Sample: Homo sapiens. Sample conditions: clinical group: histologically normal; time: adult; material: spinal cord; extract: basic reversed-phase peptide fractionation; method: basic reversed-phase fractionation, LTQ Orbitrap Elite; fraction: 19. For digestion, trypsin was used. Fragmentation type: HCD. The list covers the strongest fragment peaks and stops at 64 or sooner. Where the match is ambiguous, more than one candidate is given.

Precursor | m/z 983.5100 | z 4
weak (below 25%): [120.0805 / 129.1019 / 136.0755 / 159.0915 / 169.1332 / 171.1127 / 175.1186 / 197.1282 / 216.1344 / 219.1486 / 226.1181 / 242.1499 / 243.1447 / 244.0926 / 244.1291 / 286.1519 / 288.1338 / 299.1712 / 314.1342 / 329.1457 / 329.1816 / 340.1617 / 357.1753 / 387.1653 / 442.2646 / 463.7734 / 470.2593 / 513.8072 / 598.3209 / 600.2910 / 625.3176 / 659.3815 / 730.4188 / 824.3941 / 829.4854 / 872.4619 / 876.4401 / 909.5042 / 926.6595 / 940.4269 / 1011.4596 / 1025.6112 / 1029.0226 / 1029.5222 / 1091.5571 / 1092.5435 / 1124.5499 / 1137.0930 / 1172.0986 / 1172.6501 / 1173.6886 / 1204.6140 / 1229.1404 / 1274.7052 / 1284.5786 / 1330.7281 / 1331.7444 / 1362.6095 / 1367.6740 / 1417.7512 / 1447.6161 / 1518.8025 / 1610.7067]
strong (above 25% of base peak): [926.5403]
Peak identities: imm F = 120.0805, imm Y = 136.0755, imm W = 159.0915, internal VP-CO = 169.1332, internal LG = 171.1127, y1 = 175.1186, internal VP = 197.1282, internal SK = 216.1344, internal PQ = 226.1181, internal LQ = 242.1499, internal NE = 244.0926, internal GLQ = 299.1712, internal PDT = 314.1342, a4 = 329.1816, b4 = 357.1753, internal AWE = 387.1653, a5 = 442.2646, y8 2+ = 463.7734, b5 = 470.2593, b6 = 598.3209, b17 3+ = 625.3176, y5 = 659.3815, y6 = 730.4188, y7 = 829.4854, y16 2+ = 872.4619, y8-NH3 = 909.5042, y8 = 926.5403, y9 = 1025.6112, y19 2+ = 1029.0226, y19 2+ 13C = 1029.5222, y22 2+ = 1172.0986, y12 = 1330.7281, y14 = 1518.8025
Assignment: ADLGLQRAWEGNYLASKPDTPQTSGTFVPVANELKR picked at isotope +1 (very likely, 85%)
Mods: none; Formula: C174H273N49O55; Observed mass: 3930.011 Da (M+1 peak); Order not fixed by the main ion series: A1-G4, R7-L14, A15-K17, P18-T20, P21-Q22, T23-S24, G25-F27, N32-K35